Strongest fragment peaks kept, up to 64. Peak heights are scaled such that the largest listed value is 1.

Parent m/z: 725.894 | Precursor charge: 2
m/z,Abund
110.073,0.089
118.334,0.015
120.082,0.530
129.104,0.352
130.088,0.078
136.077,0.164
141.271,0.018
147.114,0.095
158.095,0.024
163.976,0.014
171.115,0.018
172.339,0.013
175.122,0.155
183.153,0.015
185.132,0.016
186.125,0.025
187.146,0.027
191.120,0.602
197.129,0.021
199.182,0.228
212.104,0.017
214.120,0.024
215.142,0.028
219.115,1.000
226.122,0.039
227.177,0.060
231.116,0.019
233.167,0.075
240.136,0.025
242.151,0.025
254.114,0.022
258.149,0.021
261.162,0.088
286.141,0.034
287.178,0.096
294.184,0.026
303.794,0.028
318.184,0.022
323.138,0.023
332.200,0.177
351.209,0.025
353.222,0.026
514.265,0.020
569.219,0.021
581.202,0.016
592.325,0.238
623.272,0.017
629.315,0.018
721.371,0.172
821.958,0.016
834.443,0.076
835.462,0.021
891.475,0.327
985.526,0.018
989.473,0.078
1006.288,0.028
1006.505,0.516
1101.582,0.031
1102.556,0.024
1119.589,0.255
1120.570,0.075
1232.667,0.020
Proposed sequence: AFILN[Deamidated]GIEGFNVR (confidence 0.99)
Modifications: deamidation on N5
Molecular formula: C67H103N17O19
Calculated monoisotopic mass: 1449.7616 Da
Peak assignments:
- 120.082: imm. F
- 158.095: y1-NH3
- 171.115: int GI
- 175.122: y1
- 186.125: int NV-CO
- 191.120: a2
- 199.182: int IL-CO
- 214.120: int NV
- 219.115: b2
- 227.177: int IL
- 233.167: int FI-CO
- 261.162: int FI
- 286.141: int LN[Deamidated]G
- 332.200: b3
- 592.325: y5
- 721.371: y6
- 891.475: y8
- 989.473: y9-NH3
- 1006.505: y9
- 1101.582: y10-H2O
- 1102.556: y10-NH3
- 1119.589: y10
- 1232.667: y11

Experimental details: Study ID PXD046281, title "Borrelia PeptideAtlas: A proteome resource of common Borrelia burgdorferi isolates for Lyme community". Sample from Borreliella burgdorferi.